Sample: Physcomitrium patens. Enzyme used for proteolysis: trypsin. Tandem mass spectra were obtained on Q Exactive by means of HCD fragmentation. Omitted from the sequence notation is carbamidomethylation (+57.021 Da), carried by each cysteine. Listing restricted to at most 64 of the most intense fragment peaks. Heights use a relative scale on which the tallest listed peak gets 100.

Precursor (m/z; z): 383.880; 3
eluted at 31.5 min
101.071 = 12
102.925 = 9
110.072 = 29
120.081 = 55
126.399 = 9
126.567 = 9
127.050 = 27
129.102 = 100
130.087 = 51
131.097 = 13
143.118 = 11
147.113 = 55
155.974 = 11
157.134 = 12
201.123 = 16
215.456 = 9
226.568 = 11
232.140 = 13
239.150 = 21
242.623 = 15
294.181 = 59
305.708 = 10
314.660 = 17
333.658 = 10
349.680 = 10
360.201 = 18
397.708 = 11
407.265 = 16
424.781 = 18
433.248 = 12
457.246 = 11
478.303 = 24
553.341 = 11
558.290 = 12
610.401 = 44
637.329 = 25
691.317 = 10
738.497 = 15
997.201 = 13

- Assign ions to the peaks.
  147.113	y1 +K
294.181	y2 +F
407.265	y3 +L
478.303	y4 +A
129.102	b2^2 +KK
558.290	b5 +EDG
130.087	y1-NH3
242.623	b4-NH3^2
120.081	immonium F

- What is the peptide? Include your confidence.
  KKEDGNALFK (secure)